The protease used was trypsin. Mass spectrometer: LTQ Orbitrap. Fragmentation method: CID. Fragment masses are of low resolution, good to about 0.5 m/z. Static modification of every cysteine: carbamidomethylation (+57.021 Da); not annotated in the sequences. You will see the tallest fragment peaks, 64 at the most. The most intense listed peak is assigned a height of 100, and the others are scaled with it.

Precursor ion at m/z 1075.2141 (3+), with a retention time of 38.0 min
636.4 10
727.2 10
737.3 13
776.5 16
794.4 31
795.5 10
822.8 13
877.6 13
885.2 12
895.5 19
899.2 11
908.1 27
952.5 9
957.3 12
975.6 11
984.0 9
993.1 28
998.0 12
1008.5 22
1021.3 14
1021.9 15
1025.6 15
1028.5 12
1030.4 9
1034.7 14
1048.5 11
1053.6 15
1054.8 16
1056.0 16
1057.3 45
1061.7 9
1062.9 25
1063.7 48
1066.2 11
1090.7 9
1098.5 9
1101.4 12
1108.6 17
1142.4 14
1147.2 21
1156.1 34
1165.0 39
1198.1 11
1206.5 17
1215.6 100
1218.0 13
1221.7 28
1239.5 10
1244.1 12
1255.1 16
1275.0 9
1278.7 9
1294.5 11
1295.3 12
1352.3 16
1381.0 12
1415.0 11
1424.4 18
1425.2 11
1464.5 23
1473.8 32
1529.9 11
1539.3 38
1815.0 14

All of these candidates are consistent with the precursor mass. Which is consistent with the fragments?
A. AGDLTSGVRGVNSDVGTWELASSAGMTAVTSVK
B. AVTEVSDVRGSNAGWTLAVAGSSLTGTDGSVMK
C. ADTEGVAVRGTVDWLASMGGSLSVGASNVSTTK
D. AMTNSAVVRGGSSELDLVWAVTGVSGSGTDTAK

Candidate B: AVTEVSDVRGSNAGWTLAVAGSSLTGTDGSVMK. The counts of b and y ions that match are 2 for A, 24 for B, 7 for C and 5 for D.

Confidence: 99%
Explained peaks: y6 = 636.4 | y7 = 737.3 | y8 = 794.4 | y9 = 895.5 | y10 = 1008.5 | y13 = 1239.5 | b11 = 1101.4 | b15 = 1529.9 | b18 = 1815.0 | b18^2+ = 908.1 | b20^2+ = 993.1 | b21^2+ = 1021.9 | b23^2+ = 1108.6 | b24^2+ = 1165.0 | b26^2+ = 1244.1 | b28^2+ = 1352.3 | b29^2+ = 1381.0 | b30^2+ = 1424.4 | b31^2+ = 1473.8 | b32^2+ = 1539.3 | y8-18 = 776.5 | y13-18 = 1221.7 | b18-18^2+ = 899.2 | b20-18^2+ = 984.0 | b24-18^2+ = 1156.1 | b9 or b19^2+ = 957.3 | b12 or b25^2+ = 1215.6 | y8 M+1 = 795.5